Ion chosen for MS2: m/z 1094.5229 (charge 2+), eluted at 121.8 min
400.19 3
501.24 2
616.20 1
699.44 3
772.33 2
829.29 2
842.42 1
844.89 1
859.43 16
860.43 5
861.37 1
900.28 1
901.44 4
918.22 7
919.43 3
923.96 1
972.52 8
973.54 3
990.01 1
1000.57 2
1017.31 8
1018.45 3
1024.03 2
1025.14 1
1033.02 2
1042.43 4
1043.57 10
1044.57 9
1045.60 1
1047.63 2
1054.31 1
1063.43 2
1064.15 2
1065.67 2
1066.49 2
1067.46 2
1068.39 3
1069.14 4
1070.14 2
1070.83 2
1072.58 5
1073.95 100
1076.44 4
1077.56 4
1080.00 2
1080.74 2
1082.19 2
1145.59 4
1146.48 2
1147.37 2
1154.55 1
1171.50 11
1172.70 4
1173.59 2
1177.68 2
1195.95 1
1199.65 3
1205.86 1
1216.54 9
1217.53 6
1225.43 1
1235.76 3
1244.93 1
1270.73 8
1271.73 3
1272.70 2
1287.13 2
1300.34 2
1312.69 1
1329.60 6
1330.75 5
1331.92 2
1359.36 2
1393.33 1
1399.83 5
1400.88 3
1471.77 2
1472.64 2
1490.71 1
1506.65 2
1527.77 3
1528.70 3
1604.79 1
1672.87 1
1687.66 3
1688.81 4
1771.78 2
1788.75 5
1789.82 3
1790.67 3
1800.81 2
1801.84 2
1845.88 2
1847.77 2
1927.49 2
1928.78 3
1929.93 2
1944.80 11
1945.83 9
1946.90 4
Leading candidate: (cam)-NSEIC(cam)QEVQAIC(cam)DALGVPK (confidence 65%)
Neutral mass: 2187.031 Da
Annotation:
400.19: y4
699.44: y7
859.43: y8
972.52: y9
1043.57: y10
1171.50: y11
1270.73: y12
1399.83: y13
1527.77: y14
1687.66: y15
1800.81: y16
501.24: b4
918.22: b7
1017.31: b8
1145.59: b9
1216.54: b10
1329.60: b11
1788.75: b15
1845.88: b16
1944.80: b17
860.43: y8 M+1
973.54: y9 M+1
1018.45: b8 M+1
1146.48: b9 M+1
1217.53: b10 M+1
1271.73: y12 M+1
1330.75: b11 M+1
1400.88: y13 M+1
1528.70: y14 M+1
1688.81: y15 M+1
1789.82: b15 M+1
1801.84: y16 M+1
1945.83: b17 M+1

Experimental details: Species: Rattus norvegicus. Peptides were generated by digestion with trypsin. Data were collected with CID fragmentation on LTQ Orbitrap Elite. Expect fragment mass errors of up to 0.5 m/z.